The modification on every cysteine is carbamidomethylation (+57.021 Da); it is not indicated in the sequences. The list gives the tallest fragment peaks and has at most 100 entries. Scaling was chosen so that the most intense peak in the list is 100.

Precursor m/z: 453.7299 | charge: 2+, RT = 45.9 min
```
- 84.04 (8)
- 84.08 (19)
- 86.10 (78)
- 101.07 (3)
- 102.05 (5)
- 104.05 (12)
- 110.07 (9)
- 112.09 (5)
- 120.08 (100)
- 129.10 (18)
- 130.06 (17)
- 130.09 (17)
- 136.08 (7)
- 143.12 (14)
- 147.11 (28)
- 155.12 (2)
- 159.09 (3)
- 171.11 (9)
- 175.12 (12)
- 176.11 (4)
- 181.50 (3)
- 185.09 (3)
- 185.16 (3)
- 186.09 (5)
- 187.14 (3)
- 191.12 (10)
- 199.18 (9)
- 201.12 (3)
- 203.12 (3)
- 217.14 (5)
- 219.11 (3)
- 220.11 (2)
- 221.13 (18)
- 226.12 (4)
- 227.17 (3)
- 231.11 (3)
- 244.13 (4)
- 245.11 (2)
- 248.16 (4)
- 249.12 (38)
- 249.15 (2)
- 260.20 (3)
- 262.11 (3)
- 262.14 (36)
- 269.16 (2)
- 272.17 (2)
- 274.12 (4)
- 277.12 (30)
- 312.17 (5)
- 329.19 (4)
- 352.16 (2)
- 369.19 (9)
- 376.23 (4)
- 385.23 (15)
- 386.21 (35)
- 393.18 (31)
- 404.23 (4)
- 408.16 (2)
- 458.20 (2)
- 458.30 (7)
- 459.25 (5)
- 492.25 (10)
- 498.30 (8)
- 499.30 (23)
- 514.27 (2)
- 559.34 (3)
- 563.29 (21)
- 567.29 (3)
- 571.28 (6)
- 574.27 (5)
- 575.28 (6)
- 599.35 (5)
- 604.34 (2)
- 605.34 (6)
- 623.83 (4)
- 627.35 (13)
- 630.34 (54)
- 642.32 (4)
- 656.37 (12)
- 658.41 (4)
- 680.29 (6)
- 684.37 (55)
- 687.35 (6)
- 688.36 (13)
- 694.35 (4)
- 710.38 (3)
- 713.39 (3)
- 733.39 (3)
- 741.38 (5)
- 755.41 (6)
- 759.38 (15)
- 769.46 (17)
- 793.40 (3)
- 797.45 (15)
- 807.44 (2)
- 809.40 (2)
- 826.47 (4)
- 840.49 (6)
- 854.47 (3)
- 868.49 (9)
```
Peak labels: 120.08 -> imm(F), 86.10 -> imm(L/I), 630.34 -> y6, 249.12 -> a2, 386.21 -> y4, 277.12 -> b2, 499.30 -> y5, 759.38 -> y7, 104.05 -> imm(M), 175.12 -> y1, 369.19 -> y4-NH3, 84.04 -> imm(E-H2O), 312.17 -> y3-NH3, 741.38 -> y7-H2O, 112.09 -> imm(R-NH3), 102.05 -> imm(E), 329.19 -> y3, 408.16 -> b3
ID: FEMLGPGR, probability 99%
PTMs: none
Molecular formula: C40H63N11O11S
Calculated monoisotopic mass: 905.4429 Da
Precursor error: +2.6 ppm
Share of listed intensity explained: 41%
Bond coverage: 6 of 7
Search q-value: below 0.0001

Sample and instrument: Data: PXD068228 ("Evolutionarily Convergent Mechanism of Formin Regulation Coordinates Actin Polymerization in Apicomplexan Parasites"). Organism(s): Toxoplasma gondii ME49. Conditions of this sample: strain: ME49; extract: in-gel tryptic digest. The peptides result from digestion with trypsin. MS instrument: Orbitrap Eclipse.